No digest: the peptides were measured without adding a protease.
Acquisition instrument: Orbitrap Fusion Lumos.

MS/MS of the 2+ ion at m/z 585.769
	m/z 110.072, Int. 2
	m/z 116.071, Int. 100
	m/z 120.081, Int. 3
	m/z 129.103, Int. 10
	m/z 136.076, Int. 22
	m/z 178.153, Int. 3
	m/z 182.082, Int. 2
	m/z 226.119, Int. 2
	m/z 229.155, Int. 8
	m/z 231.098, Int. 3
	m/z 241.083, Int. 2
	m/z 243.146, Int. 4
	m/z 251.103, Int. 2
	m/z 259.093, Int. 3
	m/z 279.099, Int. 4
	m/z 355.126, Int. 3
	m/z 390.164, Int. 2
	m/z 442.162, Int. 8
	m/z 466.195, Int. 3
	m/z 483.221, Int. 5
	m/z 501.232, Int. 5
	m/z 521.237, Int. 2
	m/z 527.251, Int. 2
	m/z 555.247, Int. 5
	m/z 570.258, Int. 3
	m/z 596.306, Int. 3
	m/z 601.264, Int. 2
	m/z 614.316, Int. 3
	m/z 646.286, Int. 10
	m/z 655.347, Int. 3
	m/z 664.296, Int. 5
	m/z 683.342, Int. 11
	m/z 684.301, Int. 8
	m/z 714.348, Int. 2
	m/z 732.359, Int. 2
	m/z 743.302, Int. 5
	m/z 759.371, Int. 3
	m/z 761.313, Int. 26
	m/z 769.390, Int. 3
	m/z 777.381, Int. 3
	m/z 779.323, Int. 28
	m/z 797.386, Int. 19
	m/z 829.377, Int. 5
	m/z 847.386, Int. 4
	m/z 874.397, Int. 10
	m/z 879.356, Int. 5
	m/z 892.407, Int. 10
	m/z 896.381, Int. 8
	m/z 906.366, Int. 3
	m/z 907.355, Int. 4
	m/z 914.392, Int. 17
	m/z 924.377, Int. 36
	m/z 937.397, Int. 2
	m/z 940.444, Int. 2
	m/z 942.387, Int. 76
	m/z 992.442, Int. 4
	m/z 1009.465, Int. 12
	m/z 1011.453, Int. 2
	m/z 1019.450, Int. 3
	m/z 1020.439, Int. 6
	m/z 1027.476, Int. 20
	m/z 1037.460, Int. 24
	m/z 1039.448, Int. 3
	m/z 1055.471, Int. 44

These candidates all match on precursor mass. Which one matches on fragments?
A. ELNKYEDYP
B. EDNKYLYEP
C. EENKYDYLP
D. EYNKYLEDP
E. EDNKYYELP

Option: C; peptide: EENKYDYLP.

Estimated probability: 99%
Fragment annotation: 116.07 y1; 229.16 y2; 259.09 b2; 501.23 b4; 664.30 b5; 779.32 b6; 390.16 b6++; 942.39 b7; 1055.47 b8; 241.08 b2-H2O; 355.13 b3-H2O; 483.22 b4-H2O; 646.29 b5-H2O; 761.31 b6-H2O; 924.38 b7-H2O; 1037.46 b8-H2O; 231.10 a2; 914.39 a7; 1027.48 a8; 243.15 int(NK); 251.10 int(YD-CO); 279.10 int(YD); 442.16 int(YDY); 521.24 int(NKYD); 555.25 int(YDYL); 570.26 int(KYDY); 136.08 immonium Y